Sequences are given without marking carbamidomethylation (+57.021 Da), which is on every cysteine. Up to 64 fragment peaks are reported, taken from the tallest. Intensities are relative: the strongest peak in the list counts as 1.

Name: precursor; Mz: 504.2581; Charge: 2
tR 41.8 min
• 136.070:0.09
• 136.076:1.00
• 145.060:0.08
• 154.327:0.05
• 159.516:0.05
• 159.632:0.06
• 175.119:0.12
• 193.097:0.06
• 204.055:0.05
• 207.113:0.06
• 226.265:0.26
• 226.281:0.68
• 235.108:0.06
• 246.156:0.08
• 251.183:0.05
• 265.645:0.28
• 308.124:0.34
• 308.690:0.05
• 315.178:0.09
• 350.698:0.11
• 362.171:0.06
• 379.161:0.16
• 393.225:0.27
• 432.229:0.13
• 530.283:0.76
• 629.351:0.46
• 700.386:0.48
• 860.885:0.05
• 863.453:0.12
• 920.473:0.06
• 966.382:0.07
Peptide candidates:
#1 SGYAVHFAR (0.99)
PTMs: none
Mass error: +3.2 ppm
Explained intensity: 75%
Bond coverage: 8 of 8
Peak identities: y1 at 175.119, y2 at 246.156, y3 at 393.225, y4 at 530.283, y4^2 at 265.645, y5 at 629.351, y5^2 at 315.178, y6 at 700.386, y6^2 at 350.698, y7 at 863.453, y7^2 at 432.229, y8 at 920.473, b2 at 145.060, b3 at 308.124, b4 at 379.161, internal YA-CO at 207.113, internal YA at 235.108, Imm-Y at 136.076

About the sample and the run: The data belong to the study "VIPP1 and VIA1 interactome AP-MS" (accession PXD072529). The study's record names Synechocystis sp. PCC 6803 and Chlamydomonas reinhardtii. Sample details: extract: co-immunoprecipitation eluate, in-gel trypsin digest. The peptides result from digestion with trypsin. Fragmentation used: HCD.